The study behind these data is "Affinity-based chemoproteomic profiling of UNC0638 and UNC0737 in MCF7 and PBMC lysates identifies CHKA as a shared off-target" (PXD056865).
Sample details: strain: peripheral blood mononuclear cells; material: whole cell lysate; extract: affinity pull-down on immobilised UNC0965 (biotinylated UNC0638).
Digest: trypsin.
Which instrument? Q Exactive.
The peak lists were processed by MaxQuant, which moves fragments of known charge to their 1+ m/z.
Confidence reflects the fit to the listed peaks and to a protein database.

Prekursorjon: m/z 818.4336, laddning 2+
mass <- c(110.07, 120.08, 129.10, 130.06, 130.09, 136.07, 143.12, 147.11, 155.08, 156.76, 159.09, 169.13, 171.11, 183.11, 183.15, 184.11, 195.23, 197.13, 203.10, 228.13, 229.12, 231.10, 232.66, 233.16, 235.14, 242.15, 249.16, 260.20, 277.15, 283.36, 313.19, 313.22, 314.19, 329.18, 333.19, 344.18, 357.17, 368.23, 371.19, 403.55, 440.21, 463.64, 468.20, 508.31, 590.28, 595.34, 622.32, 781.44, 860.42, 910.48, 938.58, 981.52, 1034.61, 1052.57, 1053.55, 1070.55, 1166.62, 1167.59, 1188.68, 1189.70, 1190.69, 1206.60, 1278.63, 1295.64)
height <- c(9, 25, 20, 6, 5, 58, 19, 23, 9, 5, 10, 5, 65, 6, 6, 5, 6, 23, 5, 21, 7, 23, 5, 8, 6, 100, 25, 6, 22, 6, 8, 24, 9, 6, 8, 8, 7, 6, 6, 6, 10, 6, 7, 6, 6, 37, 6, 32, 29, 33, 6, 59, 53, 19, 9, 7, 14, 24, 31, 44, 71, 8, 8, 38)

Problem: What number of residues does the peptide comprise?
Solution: 16 residues long.

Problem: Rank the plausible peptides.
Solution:
1) LGAVENAAESVSTFLK - almost certain

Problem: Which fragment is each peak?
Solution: 120.08 (imm. F), 129.10 (y1-H2O), 130.09 (y1-NH3), 143.12 (a2), 147.11 (y1), 171.11 (b2), 228.13 (internal GAV), 229.12 (internal VE), 242.15 (b3), 260.20 (y2), 357.17 (internal GAVE), 508.31 (y4), 595.34 (y5), 781.44 (y7), 910.48 (y8), 981.52 (y9), 1052.57 (y10), 1278.63 (y12-NH3), 1295.64 (y12)

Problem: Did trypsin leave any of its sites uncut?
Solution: Missed sites: 0.

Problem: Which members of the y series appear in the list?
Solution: y1, y2, y4, y5, y7, y8, y9, y10 and y12.